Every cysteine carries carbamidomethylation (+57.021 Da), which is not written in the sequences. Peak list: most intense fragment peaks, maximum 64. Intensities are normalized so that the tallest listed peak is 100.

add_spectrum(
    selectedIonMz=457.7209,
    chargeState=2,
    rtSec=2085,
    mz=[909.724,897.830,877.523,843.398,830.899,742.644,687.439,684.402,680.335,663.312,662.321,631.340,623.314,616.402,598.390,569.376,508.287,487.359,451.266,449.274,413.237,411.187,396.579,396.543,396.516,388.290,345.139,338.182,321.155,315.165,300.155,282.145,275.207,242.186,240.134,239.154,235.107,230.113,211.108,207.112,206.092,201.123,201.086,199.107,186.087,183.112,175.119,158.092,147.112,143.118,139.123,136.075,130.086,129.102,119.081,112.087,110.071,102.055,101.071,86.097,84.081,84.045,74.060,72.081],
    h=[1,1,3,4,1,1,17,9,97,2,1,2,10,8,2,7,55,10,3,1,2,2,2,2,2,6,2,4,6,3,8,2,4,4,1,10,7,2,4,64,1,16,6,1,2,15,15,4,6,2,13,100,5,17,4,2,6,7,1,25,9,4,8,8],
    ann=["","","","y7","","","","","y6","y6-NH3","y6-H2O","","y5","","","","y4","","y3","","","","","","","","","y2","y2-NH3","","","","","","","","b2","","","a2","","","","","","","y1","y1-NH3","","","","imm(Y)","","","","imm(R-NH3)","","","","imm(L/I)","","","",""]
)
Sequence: AYGDGLYR
How sure: 99%
Elemental formula: C41H59N11O13 | Matched intensity: 61% | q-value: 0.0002 | Residues whose order the peaks leave open: none

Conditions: The sample under study is from Schistosoma mansoni. For digestion, trypsin was used. The experiment used Q Exactive HF as its mass spectrometer.